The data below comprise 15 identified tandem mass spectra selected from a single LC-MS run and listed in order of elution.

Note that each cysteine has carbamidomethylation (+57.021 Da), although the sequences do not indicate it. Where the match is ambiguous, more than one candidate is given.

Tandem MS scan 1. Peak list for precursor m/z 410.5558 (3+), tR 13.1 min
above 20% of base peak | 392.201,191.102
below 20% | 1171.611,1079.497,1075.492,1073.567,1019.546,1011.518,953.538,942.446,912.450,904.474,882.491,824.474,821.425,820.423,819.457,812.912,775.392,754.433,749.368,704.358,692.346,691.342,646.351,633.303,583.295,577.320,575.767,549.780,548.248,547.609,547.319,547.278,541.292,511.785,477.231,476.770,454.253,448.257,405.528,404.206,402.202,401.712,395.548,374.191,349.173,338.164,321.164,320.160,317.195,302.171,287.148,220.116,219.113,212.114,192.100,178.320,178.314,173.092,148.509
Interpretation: HGHQLGGLSAPR (98%)
Modifications: none | Share of listed intensity explained: 43% | Stretches of unproven order: H1-G2, L8-S9, A10-R12
Peak labels: 212.114 c2, 287.148 b5²⁺, 349.173 c3, 392.201 b8-NH3²⁺, 477.231 c4, 704.358 c7, 754.433 z8, 882.491 z9, 904.474 c9, 1019.546 z10

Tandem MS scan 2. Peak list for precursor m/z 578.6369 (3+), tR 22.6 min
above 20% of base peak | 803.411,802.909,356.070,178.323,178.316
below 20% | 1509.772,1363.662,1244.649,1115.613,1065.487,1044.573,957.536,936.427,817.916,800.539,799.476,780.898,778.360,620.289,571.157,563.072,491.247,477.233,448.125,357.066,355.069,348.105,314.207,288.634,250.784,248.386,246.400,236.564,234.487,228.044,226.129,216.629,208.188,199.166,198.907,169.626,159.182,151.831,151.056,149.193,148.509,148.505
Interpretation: AHQHEASTGQLVSQLK (99%)
Modifications: none | Share of listed intensity explained: 34% | Stretches of unproven order: A1-H2, Q3-H4, T8-G9, Q10-S13, Q14-L15
Peak labels: 226.129 c2, 491.247 c4, 620.289 c5, 778.360 c7, 799.476 z7, 802.909 c15²⁺, 803.411 c15²⁺ isotope, 936.427 c9, 957.536 z9, 1044.573 z10, 1115.613 z11, 1244.649 z12, 1363.662 c13, 1509.772 z14

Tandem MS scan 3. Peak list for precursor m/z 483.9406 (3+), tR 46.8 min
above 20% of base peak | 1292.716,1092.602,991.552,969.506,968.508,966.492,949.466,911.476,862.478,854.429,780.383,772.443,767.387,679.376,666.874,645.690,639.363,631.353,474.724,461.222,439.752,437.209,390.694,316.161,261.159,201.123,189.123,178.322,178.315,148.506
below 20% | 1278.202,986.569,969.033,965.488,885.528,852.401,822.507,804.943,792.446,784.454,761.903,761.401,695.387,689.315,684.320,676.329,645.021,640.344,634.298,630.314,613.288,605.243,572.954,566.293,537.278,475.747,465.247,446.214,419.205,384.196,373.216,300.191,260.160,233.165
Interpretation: TAFQTLKPSTLSR (99%)
Modifications: none | Share of listed intensity explained: 20% | Stretches of unproven order: F3-Q4, K7-S9, L11-S12
Peak labels: 465.247 c4, 566.293 c5, 631.353 z11²⁺, 639.363 y11²⁺, 666.874 z12²⁺, 679.376 c6, 772.443 z7, 885.528 z8, 986.569 z9, 991.552 c9, 1092.602 c10, 1292.716 c12

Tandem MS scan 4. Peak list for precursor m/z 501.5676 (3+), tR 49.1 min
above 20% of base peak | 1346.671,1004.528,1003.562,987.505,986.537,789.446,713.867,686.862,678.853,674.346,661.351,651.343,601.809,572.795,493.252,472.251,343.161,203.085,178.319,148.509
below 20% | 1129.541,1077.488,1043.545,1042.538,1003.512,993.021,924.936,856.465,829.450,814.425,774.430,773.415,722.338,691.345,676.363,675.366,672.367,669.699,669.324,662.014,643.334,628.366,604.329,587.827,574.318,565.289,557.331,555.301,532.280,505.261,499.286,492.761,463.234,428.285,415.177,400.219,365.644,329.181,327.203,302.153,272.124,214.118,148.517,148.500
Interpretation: ADNGDAWVEVNGQK (90%)
Modifications: none | Share of listed intensity explained: 5% | Stretches of unproven order: A1-G4, D5-A6, E9-K14
Peak labels: 472.251 z8²⁺, 674.346 y6, 773.415 y7, 1129.541 z10

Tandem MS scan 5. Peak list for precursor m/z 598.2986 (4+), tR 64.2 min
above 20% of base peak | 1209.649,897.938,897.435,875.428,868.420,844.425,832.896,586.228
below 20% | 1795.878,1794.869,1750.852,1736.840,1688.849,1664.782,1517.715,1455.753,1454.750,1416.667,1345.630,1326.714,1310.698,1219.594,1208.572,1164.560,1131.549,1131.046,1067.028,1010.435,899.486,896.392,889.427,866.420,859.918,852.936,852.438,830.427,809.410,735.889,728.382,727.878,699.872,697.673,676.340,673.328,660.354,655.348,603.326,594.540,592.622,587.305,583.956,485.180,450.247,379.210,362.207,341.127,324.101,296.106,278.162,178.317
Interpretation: WLPVM[Oxidation]ATSHYELEKNPTTEK (90%)
Modifications: oxidation on M5 | Share of listed intensity explained: 3% | Stretches of unproven order: W1-L2, P3-M5, A6-H9, E11-K14, N15-E19
Peak labels: 379.210 b3-H2O, 660.354 c5, 673.328 z6, 676.340 y11²⁺, 697.673 y18³⁺, 866.420 z15²⁺, 1131.046 c19²⁺, 1131.549 c19²⁺ isotope, 1219.594 c10

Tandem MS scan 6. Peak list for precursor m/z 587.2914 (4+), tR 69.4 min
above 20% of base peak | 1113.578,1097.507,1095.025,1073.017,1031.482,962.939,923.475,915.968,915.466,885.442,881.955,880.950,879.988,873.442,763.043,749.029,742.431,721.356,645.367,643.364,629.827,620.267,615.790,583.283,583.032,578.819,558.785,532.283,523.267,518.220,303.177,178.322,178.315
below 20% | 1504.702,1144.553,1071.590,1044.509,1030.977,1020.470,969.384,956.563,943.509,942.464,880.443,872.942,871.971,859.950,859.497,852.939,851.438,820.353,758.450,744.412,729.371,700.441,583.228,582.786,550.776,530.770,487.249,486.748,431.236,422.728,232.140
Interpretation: ANAEDQFLNNLAGESDPEKKR (99%)
Modifications: none | Share of listed intensity explained: 31% | Stretches of unproven order: A1-N2, A3-D5, F7-L8, N10-L11, S15-K19
Peak labels: 486.748 z8²⁺, 487.249 z8²⁺ isotope, 518.220 c5, 523.267 y9²⁺, 550.776 z10²⁺, 558.785 y10²⁺, 582.786 parent-H2O⁴⁺, 583.032 parent-NH3⁴⁺, 583.283 parent-NH3⁴⁺ isotope, 721.356 z13²⁺, 729.371 y13²⁺, 851.438 z15²⁺, 915.466 z16²⁺, 915.968 z16²⁺ isotope, 923.475 y16²⁺, 1020.470 c9, 1030.977 c19²⁺, 1031.482 c19²⁺ isotope, 1073.017 z19²⁺, 1095.025 c20²⁺, 1504.702 c14

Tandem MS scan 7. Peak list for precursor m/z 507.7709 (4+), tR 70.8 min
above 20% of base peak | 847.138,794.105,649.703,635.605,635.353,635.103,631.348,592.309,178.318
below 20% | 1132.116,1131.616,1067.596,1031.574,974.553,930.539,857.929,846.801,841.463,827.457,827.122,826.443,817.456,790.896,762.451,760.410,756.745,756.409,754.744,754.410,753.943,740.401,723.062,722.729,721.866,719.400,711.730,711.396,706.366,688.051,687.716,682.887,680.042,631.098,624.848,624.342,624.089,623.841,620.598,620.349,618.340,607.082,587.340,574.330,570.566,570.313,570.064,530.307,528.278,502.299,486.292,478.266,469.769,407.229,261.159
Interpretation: LYRHDIMGSIAHATMLAK (90%)
Modifications: none | Share of listed intensity explained: 5% | Stretches of unproven order: L1-H4, D5-I10, A11-H12, A13-M15, L16-K18
Peak labels: 570.313 b4, 587.340 c4, 618.340 z6, 706.366 c12²⁺, 721.866 z14²⁺, 756.409 z7+H, 826.443 z8, 857.929 c15²⁺

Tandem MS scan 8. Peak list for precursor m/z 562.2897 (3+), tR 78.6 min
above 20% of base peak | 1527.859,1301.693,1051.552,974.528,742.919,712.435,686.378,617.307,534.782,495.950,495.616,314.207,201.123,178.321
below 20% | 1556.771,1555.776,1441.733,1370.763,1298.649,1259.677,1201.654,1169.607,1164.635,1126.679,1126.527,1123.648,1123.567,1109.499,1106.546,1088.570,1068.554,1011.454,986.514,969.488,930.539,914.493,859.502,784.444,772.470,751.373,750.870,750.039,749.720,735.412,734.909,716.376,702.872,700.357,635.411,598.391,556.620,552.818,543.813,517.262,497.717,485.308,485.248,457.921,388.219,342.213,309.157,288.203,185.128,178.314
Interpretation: AIADEEGAIVVPVCNK (90%)
Modifications: only the fixed ones | Share of listed intensity explained: 18% | Stretches of unproven order: A1-I2, A3-D4, E6-V10, P12-C14
Peak labels: 185.128 b2, 309.157 y5²⁺, 388.219 c4, 517.262 c5, 556.620 parent-NH3³⁺, 617.307 y5, 700.357 z6, 716.376 y6, 750.870 y14²⁺, 751.373 y14²⁺ isotope, 969.488 b10, 986.514 c10, 1068.554 b11, 1169.607 z11, 1298.649 z12, 1441.733 c14, 1555.776 c15, 1556.771 c15 isotope

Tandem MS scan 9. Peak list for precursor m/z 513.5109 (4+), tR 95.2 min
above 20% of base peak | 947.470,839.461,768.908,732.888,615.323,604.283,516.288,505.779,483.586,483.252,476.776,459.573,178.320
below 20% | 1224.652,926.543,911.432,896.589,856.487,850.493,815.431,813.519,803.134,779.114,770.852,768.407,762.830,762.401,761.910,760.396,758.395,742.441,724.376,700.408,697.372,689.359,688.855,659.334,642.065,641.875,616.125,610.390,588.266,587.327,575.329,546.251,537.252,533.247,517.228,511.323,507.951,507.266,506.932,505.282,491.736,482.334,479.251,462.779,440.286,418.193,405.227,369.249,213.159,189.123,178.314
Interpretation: SHTHGLQLLQNFAAWDGR (90%)
Modifications: none | Share of listed intensity explained: 32% | Stretches of unproven order: S1-G5, L6-N11, W15-G17
Peak labels: 459.573 b12³⁺, 483.252 b13³⁺, 483.586 b13³⁺ isotope, 506.932 b14³⁺, 507.266 b14³⁺ isotope, 517.228 z4, 533.247 y4, 537.252 c5, 588.266 z5, 604.283 y5, 615.323 b11²⁺, 688.855 b12²⁺, 689.359 b12²⁺ isotope, 697.372 c12²⁺, 724.376 b13²⁺, 732.888 c13²⁺, 758.395 z13²⁺, 768.407 c14²⁺, 947.470 c17²⁺

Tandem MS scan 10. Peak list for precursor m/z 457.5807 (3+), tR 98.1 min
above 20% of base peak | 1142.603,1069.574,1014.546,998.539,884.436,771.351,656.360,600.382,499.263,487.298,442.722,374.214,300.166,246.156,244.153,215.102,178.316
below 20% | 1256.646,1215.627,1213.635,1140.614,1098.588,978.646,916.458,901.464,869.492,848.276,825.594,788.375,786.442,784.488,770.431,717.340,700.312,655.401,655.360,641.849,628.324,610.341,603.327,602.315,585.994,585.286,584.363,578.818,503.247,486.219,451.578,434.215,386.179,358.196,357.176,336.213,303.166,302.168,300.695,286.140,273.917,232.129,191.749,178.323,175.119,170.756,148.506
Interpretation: VDAAEVDALIQAR (99%)
Modifications: none | Share of listed intensity explained: 66% | Stretches of unproven order: none
Peak labels: 175.119 y1, 215.102 b2, 232.129 c2, 244.153 y4²⁺, 246.156 y2, 286.140 b3, 300.695 y5²⁺, 303.166 c3, 336.213 y6²⁺, 357.176 b4, 358.196 z3, 374.214 y3, 451.578 parent-H2O³⁺, 486.219 b5, 487.298 y4, 499.263 y9-NH3²⁺, 503.247 c5, 578.818 y11²⁺, 584.363 z5, 585.286 b6, 600.382 y5, 602.315 c6, 628.324 z12²⁺, 655.401 z6, 700.312 b7, 717.340 c7, 770.431 z7, 771.351 b8, 786.442 y7, 788.375 c8, 869.492 z8, 884.436 b9, 901.464 c9, 998.539 z9, 1069.574 z10, 1140.614 z11, 1142.603 c11, 1213.635 c12, 1256.646 z12+H

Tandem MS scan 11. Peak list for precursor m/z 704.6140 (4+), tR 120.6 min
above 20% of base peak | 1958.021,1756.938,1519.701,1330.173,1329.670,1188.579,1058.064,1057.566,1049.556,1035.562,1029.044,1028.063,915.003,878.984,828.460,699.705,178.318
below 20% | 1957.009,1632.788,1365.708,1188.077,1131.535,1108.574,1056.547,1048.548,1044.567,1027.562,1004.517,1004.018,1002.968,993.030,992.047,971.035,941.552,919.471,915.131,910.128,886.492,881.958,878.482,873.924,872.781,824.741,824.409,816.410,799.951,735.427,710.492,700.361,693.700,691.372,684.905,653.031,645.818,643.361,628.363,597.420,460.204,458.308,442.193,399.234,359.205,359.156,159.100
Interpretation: AQFFELGAVQKEEHDEEGISLLAVR (90%)
Modifications: none | Share of listed intensity explained: 19% | Stretches of unproven order: F3-G7, A8-Q10, K11-E12, E13-H14, G18-S20, A23-V24
Peak labels: 159.100 z1, 458.308 y4, 700.361 parent-NH3⁴⁺, 816.410 c14²⁺, 824.409 b22³⁺, 824.741 b22³⁺ isotope, 872.781 y23³⁺, 873.924 c15²⁺, 910.128 z24³⁺, 941.552 z9, 1002.968 c17²⁺, 1004.018 z18²⁺, 1004.517 z18²⁺ isotope, 1108.574 c10, 1131.535 c20²⁺, 1188.077 c21²⁺, 1188.579 c21²⁺ isotope, 1329.670 c24²⁺, 1330.173 c24²⁺ isotope, 1365.708 c12

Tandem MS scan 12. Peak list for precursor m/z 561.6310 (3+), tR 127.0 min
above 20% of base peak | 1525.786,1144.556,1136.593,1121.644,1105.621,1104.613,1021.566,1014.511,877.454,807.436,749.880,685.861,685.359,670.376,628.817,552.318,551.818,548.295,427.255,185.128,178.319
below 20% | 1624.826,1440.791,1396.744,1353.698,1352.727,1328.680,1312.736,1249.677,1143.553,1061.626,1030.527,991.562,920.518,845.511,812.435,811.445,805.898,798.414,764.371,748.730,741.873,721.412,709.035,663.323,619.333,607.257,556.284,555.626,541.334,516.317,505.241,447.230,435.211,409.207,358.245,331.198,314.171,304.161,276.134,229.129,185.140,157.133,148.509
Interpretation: ALELPEHLTDLFER (99%)
Modifications: none | Share of listed intensity explained: 58% | Stretches of unproven order: none
Peak labels: 157.133 a2, 185.128 b2, 304.161 y2, 314.171 b3, 331.198 c3, 427.255 b4, 435.211 z3, 541.334 c5, 548.295 z4, 555.626 parent-H2O³⁺, 628.817 y10²⁺, 663.323 z5, 670.376 c6, 685.359 y11²⁺, 685.861 y11²⁺ isotope, 741.873 z12²⁺, 749.880 y12²⁺, 764.371 z6, 798.414 z13²⁺, 807.436 c7, 877.454 z7, 920.518 c8, 1014.511 z8, 1021.566 c9, 1030.527 y8, 1136.593 c10, 1143.553 z9, 1144.556 z9+H, 1249.677 c11, 1353.698 z11, 1396.744 c12, 1525.786 c13

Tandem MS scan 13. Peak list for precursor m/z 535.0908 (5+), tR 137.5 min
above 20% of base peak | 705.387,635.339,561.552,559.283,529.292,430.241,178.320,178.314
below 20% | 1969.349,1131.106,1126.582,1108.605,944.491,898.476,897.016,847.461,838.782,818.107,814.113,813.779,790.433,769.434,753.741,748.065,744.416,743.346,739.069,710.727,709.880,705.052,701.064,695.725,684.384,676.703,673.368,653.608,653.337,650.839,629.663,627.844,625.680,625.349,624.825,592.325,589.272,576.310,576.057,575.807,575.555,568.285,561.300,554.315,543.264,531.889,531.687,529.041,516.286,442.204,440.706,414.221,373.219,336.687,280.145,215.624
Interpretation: DTAHFGPHLAALGLKLDELLEGPTR (99%)
Modifications: none | Share of listed intensity explained: 52% | Stretches of unproven order: A3-H4, G6-P7, L9-A11, L16-D17, P23-T24
Peak labels: 215.624 y4²⁺, 280.145 y5²⁺, 336.687 y6²⁺, 373.219 y3, 414.221 z4, 430.241 y4, 440.706 c8²⁺, 442.204 c4, 516.286 c15³⁺, 531.687 parent-NH3⁵⁺, 531.889 parent-NH3⁵⁺ isotope, 543.264 z5, 559.283 y5, 568.285 c11²⁺, 589.272 c5, 592.325 c17³⁺, 624.825 c12²⁺, 627.844 z11²⁺, 629.663 b18³⁺, 635.339 c18³⁺, 653.337 c13²⁺, 684.384 z12²⁺, 705.052 b20³⁺, 709.880 c14²⁺, 710.727 c20³⁺, 743.346 c7, 744.416 z21³⁺, 748.065 b21³⁺, 753.741 c21³⁺, 769.434 z7, 813.779 z23³⁺, 814.113 z23³⁺ isotope, 838.782 c24³⁺, 847.461 z24³⁺, 897.016 z17²⁺, 898.476 z8, 1126.582 z10

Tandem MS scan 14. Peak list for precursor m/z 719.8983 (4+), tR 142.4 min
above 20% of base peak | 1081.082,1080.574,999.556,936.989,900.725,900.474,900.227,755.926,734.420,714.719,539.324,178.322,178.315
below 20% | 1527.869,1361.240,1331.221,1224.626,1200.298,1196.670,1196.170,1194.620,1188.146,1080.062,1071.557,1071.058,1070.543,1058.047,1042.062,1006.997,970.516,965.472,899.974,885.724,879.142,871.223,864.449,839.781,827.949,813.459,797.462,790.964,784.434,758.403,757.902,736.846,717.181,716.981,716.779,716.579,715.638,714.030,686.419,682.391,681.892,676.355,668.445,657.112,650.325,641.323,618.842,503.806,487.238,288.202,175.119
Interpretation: AQRPDVLLIAGDIFDTVNPPLKAQER (90%)
Modifications: none | Share of listed intensity explained: 23% | Stretches of unproven order: A1-Q2, R3-L7, G11-I13, T16-K22, A23-E25
Peak labels: 175.119 y1, 487.238 z4, 503.806 b9²⁺, 539.324 b10²⁺, 618.842 z11²⁺, 650.325 b6-NH3, 676.355 z12²⁺, 681.892 b13²⁺, 682.391 b13²⁺ isotope, 715.638 parent-NH3⁴⁺, 757.902 y13²⁺, 758.403 y13²⁺ isotope, 797.462 c7, 900.474 y16²⁺, 1196.170 c22²⁺, 1196.670 c22²⁺ isotope, 1331.221 z24²⁺

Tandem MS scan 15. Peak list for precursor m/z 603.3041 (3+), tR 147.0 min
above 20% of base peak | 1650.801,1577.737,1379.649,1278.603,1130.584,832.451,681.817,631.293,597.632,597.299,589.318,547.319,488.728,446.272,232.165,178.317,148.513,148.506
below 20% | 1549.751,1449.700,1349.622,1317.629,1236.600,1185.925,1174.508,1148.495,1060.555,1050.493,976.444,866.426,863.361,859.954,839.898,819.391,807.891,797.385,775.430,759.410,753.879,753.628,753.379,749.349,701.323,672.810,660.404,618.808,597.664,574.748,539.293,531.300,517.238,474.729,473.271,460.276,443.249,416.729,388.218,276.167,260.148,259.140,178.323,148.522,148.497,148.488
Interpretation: ITEVECMIGDLTGITR (99%)
Modifications: only the fixed ones | Share of listed intensity explained: 60% | Stretches of unproven order: E3-V4, G13-I14
Peak labels: 232.165 c2, 259.140 y2-NH3, 260.148 z2, 276.167 y2, 388.218 y7²⁺, 416.729 y8²⁺, 443.249 b4, 446.272 y4, 460.276 c4, 473.271 y9²⁺, 531.300 z5, 547.319 y5, 589.318 c5, 597.299 parent-H2O³⁺, 597.632 parent-NH3³⁺, 618.808 y11²⁺, 660.404 y6, 749.349 c6, 759.410 z7, 775.430 y7, 797.385 y14²⁺, 832.451 y8, 839.898 z15²⁺, 863.361 b7, 976.444 b8, 1050.493 c9, 1060.555 z10, 1148.495 b10, 1236.600 y11, 1278.603 c11, 1349.622 z12, 1379.649 c12, 1449.700 z13+H, 1549.751 c14, 1577.737 z14, 1650.801 c15

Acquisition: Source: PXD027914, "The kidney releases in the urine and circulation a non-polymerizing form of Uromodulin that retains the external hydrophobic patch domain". The sample: organism: Homo sapiens; method: Orbitrap Fusion Lumos, trypsin digest, EThcD. The proteins had been digested by trypsin. MS2 fragmentation method: EThcD.